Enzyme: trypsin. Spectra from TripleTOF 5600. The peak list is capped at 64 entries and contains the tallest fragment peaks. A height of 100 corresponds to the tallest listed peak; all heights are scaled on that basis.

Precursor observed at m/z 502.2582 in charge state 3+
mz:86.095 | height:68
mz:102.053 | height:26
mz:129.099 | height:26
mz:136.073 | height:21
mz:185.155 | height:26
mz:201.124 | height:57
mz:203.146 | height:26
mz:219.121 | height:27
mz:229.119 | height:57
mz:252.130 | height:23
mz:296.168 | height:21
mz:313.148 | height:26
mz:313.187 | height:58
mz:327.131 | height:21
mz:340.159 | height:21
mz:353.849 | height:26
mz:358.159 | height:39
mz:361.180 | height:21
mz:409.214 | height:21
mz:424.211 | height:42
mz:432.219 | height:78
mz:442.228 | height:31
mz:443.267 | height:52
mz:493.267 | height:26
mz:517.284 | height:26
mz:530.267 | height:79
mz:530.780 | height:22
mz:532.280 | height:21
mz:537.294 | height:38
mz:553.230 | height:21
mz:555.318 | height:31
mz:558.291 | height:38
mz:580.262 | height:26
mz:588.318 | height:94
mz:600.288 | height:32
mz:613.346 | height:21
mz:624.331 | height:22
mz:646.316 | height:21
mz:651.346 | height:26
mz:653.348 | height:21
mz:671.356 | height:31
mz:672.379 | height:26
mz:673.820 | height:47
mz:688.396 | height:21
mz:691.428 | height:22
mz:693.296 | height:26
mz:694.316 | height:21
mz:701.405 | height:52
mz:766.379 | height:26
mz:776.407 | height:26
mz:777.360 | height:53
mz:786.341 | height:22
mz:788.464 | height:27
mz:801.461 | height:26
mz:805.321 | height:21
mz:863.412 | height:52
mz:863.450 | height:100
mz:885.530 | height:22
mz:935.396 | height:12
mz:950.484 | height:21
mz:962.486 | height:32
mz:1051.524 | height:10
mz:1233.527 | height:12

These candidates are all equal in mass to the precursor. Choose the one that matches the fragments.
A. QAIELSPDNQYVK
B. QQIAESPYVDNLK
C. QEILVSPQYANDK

It is A, QAIELSPDNQYVK.

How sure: 90%
Assigned peaks:
537.294  y4+
651.346  y5+
766.379  y6+
863.412  y7+
432.219  y7++
532.280  y9++
653.348  y11++
313.187  b3+
442.228  b4+
555.318  b5+
424.211  b4-H2O+
624.331  b6-H2O+
327.131  internal PDN
86.095  Imm-L/I
136.073  Imm-Y